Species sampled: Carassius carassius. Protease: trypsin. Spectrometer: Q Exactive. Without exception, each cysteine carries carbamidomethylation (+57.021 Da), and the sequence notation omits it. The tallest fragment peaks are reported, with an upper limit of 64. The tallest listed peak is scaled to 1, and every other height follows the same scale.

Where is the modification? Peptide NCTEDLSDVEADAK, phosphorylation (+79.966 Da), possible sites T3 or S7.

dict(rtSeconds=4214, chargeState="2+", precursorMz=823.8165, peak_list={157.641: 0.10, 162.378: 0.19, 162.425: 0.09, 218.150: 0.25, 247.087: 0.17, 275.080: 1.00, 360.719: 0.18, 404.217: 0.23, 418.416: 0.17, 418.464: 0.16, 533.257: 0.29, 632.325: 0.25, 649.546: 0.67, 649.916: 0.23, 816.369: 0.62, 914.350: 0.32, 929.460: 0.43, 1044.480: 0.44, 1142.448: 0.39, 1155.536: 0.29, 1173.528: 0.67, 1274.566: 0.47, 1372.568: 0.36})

Evidence: y8 at 914.350 and y10 at 1142.448. Fits S7. Does not fit T3. Site: S7. Peptide: NCTEDLS[Phospho]DVEADAK.

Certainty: 0.99
Assigned peaks:
| m/z | ion |
|---|---|
| 218.150 | y2 |
| 404.217 | y4 |
| 533.257 | y5 |
| 632.325 | y6 |
| 914.350 | y8 |
| 1142.448 | y10 |
| 1372.568 | y12 |
| 275.080 | b2 |
| 816.369 | y8-H3PO4 |
| 929.460 | y9-H3PO4 |
| 1044.480 | y10-H3PO4 |
| 1173.528 | y11-H3PO4 |
| 1274.566 | y12-H3PO4 |
| 247.087 | a2 |